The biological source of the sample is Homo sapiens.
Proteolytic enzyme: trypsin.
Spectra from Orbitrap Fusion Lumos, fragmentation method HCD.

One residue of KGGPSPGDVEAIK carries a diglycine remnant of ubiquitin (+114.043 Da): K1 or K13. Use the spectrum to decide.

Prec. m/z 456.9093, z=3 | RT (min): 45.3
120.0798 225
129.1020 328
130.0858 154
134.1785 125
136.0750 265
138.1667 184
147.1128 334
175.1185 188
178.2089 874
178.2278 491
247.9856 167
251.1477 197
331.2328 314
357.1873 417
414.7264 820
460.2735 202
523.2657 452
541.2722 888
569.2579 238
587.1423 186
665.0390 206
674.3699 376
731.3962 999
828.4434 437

What is seen for y8++ at 414.7264, b5 at 541.2722 and y7 at 731.3962 fits K1 and does not fit K13. The modification is on K1: K[GG]GGPSPGDVEAIK.

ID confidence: 99%
Assigned peaks: 129.1020 is y1-H2O; 130.0858 is y1-NH3; 147.1128 is y1; 331.2328 is y3; 357.1873 is b3; 414.7264 is y8++; 460.2735 is y4; 523.2657 is b5-H2O; 541.2722 is b5; 569.2579 is internal PGDVEA; 674.3699 is y6; 731.3962 is y7; 828.4434 is y8